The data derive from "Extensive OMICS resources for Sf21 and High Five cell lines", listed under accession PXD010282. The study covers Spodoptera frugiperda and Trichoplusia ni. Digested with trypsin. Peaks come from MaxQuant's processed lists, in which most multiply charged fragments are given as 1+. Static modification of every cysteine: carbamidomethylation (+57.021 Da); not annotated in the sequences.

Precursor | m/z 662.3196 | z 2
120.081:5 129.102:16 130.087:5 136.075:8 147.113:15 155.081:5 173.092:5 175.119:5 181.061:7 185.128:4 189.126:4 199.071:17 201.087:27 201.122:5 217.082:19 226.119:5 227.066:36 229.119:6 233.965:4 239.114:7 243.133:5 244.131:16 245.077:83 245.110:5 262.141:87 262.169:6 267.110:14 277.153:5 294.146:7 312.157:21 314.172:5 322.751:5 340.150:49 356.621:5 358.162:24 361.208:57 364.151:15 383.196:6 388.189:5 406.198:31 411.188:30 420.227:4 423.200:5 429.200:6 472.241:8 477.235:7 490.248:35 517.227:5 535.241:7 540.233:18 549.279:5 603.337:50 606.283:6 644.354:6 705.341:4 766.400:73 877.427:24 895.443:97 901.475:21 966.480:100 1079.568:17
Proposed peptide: EDLAEYLEVN[Deamidated]K
Estimated probability: 0.99
Modified residues: deamidation on N10; Chemical formula: C58H90N12O23; Monoisotopic mass: 1322.6242 Da; Cleavages seen: 9 of 10; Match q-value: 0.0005; Protein: Heat shock protein 83 (LOC113496266, A0A7E5VSK5); Residues: 187-197; Observed mass: 1322.625 Da; Residues the ladder does not order: E1-D2
Fragment ions: 129.102 (y1-18); 130.087 (y1-17); 136.075 (imm. Y); 147.113 (y1); 173.092 (AE-28 internal); 185.128 (LA internal); 201.087 (AE internal); 201.122 (DL-28 internal); 217.082 (a2); 227.066 (b2-18); 229.119 (DL internal); 243.133 (LE internal); 244.131 (y2-18); 245.077 (b2); 262.141 (y2); 277.153 (YL internal); 314.172 (LAE internal); 340.150 (b3-18); 358.162 (b3); 361.208 (y3); 364.151 (AEY internal); 388.189 (EYL-18 internal); 406.198 (EYL internal); 411.188 (b4-18); 429.200 (b4); 472.241 (y4-18); 477.235 (LAEY internal); 490.248 (y4); 535.241 (EYLE internal); 540.233 (b5-18); 603.337 (y5); 766.400 (y6); 877.427 (y7-18); 895.443 (y7); 966.480 (y8); 1079.568 (y9)